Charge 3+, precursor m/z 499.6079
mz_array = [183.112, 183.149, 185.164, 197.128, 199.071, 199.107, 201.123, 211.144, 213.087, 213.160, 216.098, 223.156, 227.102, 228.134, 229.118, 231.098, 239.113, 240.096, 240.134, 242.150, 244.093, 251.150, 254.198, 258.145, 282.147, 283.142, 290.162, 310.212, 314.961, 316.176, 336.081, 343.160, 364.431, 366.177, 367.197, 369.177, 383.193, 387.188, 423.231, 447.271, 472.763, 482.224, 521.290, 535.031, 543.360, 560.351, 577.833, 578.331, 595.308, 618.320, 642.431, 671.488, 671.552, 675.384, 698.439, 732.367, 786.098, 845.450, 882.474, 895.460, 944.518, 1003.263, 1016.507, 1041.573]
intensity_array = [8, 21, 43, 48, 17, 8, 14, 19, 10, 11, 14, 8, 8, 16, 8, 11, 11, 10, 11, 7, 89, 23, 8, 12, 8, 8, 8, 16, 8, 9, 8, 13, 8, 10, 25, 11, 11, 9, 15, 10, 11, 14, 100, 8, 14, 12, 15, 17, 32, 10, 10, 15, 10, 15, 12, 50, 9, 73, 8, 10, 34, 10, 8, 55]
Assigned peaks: 367.20 y3; 482.22 y4; 595.31 y5; 732.37 y6; 845.45 y7; 423.23 y7²⁺; 944.52 y8; 472.76 y8²⁺; 1041.57 y9; 521.29 y9²⁺; 577.83 y10²⁺; 244.09 b3; 343.16 b4; 216.10 a3; 183.15 internal LP-CO; 185.16 internal VL-CO; 197.13 internal PV; 201.12 internal LN(+0.98)-CO; 211.14 internal LP; 213.16 internal VL; 223.16 internal LH-CO; 228.13 internal GAV; 229.12 internal LN(+0.98); 251.15 internal LH; 310.21 internal VLP; 366.18 internal HLN(+0.98); 447.27 internal PVLH; 560.35 internal PVLHL; 675.38 internal PVLHLN(+0.98); 578.33 y10²⁺ iso1
Top candidate: DGAVLPVLHLN(+0.98)GYK
ID confidence: 99%
Molecular formula: C69H109N17O20
Calculated mass: 1495.8035 Da
Precursor error: -1.1 ppm
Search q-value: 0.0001
Source protein: Probable phosphoketolase (CT1524, Q8KCA0)
Species: Chlorobaculum tepidum
Neutral mass: 1495.802 Da

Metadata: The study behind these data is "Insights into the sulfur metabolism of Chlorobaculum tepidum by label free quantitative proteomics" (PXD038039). Sample origin: Chlorobaculum tepidum TLS. Label-free proteomics of the green sulfur bacterium Chlorobaculum tepidum at different metabolic states: sulfur production (10 h), start (20 h) and end (40 h) of sulfur consumption after incubation. Whole cell lysates and purified extracellular sulfur globules were analysed. Sample details: material: whole cell lysate; time: 20 hours post incubation. Digestion enzyme: trypsin. Which fragmentation method? HCD.